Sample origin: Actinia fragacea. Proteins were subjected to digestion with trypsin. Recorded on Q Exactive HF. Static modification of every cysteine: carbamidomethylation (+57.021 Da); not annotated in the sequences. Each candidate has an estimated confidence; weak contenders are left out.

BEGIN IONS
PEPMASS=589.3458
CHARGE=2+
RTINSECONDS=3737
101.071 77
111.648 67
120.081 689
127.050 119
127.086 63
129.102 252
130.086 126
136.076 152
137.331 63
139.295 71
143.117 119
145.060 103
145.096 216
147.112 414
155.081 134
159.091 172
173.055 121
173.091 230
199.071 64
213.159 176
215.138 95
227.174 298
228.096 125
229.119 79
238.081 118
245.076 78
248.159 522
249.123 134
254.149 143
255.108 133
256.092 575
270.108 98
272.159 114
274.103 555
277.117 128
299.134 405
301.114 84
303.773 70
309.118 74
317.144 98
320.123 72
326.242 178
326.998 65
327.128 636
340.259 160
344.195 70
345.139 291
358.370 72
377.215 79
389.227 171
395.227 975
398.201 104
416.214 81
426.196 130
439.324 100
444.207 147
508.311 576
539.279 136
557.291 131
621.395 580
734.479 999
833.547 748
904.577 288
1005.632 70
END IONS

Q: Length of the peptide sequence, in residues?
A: Number of residues: 11.

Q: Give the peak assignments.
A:
120.081	immonium F
129.102	y1-H2O
130.086	y1-NH3
145.060	a2
145.096	TA-CO internal
147.112	y1
155.081	TA-H2O internal
173.055	b2
173.091	TA internal
213.159	VI internal
227.174	IL internal
248.159	y2
249.123	FT internal
254.149	TAV-H2O internal
256.092	b3-H2O
272.159	TAV internal
274.103	b3
317.144	a4
326.242	VIL internal
327.128	b4-H2O
340.259	ILI internal
345.139	b4
377.215	y3-H2O
395.227	y3
416.214	a5
426.196	b5-H2O
439.324	VILI internal
444.207	b5
508.311	y4
539.279	b6-H2O
557.291	b6
621.395	y5
734.479	y6
833.547	y7
904.577	y8
1005.632	y9

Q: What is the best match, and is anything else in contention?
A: GDTAVILIFTK - 99%

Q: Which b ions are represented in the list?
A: b2, b3, b4, b5 and b6.

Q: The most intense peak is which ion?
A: m/z 734.479 is assigned as y6, that is, the last 6 residues (ILIFTK), charge 1+.

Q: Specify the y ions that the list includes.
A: y1, y2, y3, y4, y5, y6, y7, y8 and y9.

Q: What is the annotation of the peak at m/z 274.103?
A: Peak m/z 274.103 -> b3: the first 3 residues (GDT), charge 1+.